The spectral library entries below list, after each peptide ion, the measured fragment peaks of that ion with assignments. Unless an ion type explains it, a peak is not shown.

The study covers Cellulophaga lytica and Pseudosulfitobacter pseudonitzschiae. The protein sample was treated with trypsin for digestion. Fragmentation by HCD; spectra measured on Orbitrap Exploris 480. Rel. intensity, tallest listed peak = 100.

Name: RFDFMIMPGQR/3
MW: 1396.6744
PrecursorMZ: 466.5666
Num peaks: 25
104.053 36 imm M
120.081 5 imm F
175.119 6 y1
186.088 1 internal GQ
229.130 20 y4++
283.141 3 internal PGQ
286.150 1 y2-NH3
294.650 2 y5++
303.180 1 y2
343.172 1 y3-NH3
360.200 10 y3
419.203 13 b3
440.225 8 y4-NH3
457.252 100 y4
566.272 25 b4
571.268 2 y5-NH3
588.293 22 y5
669.317 10 a5
680.290 1 b5-NH3
697.313 57 b5
701.376 9 y6
782.403 23 a6
810.398 38 b6
913.443 4 a7
941.437 3 b7
Probability correct: 0.99